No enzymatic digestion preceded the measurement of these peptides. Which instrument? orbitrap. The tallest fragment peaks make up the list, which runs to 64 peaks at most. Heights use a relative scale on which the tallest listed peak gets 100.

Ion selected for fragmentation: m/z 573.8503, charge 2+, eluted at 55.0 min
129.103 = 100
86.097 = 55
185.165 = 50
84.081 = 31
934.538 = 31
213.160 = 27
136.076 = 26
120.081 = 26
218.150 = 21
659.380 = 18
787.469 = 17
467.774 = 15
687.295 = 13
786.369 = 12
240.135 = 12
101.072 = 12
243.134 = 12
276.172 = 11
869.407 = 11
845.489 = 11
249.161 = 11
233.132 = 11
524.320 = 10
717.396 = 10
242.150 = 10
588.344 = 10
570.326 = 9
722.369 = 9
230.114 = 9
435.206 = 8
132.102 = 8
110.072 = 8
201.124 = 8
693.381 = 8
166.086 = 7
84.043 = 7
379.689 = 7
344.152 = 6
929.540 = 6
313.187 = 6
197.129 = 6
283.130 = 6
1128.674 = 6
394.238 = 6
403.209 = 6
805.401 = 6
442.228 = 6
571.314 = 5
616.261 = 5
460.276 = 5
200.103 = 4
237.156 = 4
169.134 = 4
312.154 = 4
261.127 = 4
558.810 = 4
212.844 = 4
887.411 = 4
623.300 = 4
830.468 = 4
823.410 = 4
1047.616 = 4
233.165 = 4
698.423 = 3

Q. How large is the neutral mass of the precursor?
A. 1145.686 Da = 2 × (m/z − 1.00728).

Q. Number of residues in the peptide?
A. Its length is 10 residues.

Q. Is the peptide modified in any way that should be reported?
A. No.

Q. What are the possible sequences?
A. VLFKAQLEKA
Confidence: 99%
Next best: nothing close

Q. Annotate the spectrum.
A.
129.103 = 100 none
86.097 = 55 imm. L/I
185.165 = 50 a2
84.081 = 31 imm. K-NH3
934.538 = 31 y8
213.160 = 27 b2
136.076 = 26 none
120.081 = 26 imm. F
218.150 = 21 y2
659.380 = 18 y6
787.469 = 17 y7
467.774 = 15 y8(2+)
687.295 = 13 none
786.369 = 12 none
240.135 = 12 none
101.072 = 12 imm. Q
243.134 = 12 internal-LE
276.172 = 11 internal-FK
869.407 = 11 none
845.489 = 11 none
249.161 = 11 none
233.132 = 11 none
524.320 = 10 y9(2+)
717.396 = 10 none
242.150 = 10 internal-QL
588.344 = 10 y5
570.326 = 9 y5-H2O
722.369 = 9 none
230.114 = 9 none
435.206 = 8 none
132.102 = 8 none
110.072 = 8 none
201.124 = 8 y2-NH3
693.381 = 8 none
166.086 = 7 none
84.043 = 7 none
379.689 = 7 none
344.152 = 6 none
929.540 = 6 b8
313.187 = 6 internal-AQL
197.129 = 6 none
283.130 = 6 none
1128.674 = 6 none
394.238 = 6 y7(2+)
403.209 = 6 none
805.401 = 6 none
442.228 = 6 internal-AQLE
571.314 = 5 y5-NH3
616.261 = 5 none
460.276 = 5 y4
200.103 = 4 internal-AQ
237.156 = 4 none
169.134 = 4 none
312.154 = 4 none
261.127 = 4 none
558.810 = 4 none
212.844 = 4 none
887.411 = 4 none
623.300 = 4 none
830.468 = 4 none
823.410 = 4 none
1047.616 = 4 y9
233.165 = 4 none
698.423 = 3 none